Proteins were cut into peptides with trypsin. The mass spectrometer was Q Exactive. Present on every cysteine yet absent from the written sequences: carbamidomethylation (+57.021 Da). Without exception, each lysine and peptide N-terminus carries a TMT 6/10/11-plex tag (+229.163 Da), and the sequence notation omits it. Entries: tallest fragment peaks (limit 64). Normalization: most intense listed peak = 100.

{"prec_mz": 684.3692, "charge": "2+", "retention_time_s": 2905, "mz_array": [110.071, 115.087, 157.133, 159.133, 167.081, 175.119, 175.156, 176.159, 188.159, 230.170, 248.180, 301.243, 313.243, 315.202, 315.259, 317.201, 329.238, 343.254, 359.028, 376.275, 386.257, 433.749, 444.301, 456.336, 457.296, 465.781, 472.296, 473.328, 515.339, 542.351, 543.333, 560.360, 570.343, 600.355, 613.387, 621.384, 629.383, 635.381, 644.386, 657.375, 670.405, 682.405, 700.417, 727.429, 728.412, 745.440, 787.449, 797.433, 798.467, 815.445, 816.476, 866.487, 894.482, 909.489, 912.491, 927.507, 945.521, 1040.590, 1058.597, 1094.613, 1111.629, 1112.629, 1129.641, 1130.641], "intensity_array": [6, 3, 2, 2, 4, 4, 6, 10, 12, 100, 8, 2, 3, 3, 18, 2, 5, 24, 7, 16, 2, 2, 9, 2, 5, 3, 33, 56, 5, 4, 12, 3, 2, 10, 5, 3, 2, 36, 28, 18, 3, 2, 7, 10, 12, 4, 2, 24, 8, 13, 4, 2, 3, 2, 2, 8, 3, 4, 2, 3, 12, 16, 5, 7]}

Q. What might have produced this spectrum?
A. LEAGGAS[+79.9663]PK (prob. 99%)

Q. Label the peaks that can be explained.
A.
- cleaved tag, 230.170
- y2, 473.328
- prec-H3PO4²⁺, 635.381
- b2, 472.296
- b7-H3PO4, 797.433
- b1, 343.254
- b5, 657.375
- a1, 315.259
- y1, 376.275
- b3, 543.333
- b6, 728.412
- b4, 600.355
- y6-H3PO4, 727.429
- a2, 444.301
- y7-H3PO4, 798.467
- y8-H3PO4, 927.507
- a6, 700.417
- a3, 515.339
- y4-H3PO4, 613.387
- y3-H3PO4, 542.351
- b8-H3PO4, 894.482
- y5-H3PO4, 670.405
- a5, 629.383

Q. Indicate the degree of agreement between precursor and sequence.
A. theoretical_mz=684.3704; error=-1.8 ppm.

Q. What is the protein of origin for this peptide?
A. Uncharacterized protein C6orf47 (C6orf47, O95873), residues 106 to 114.

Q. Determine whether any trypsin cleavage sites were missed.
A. No site was missed.

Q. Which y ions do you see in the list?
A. y1 and y2.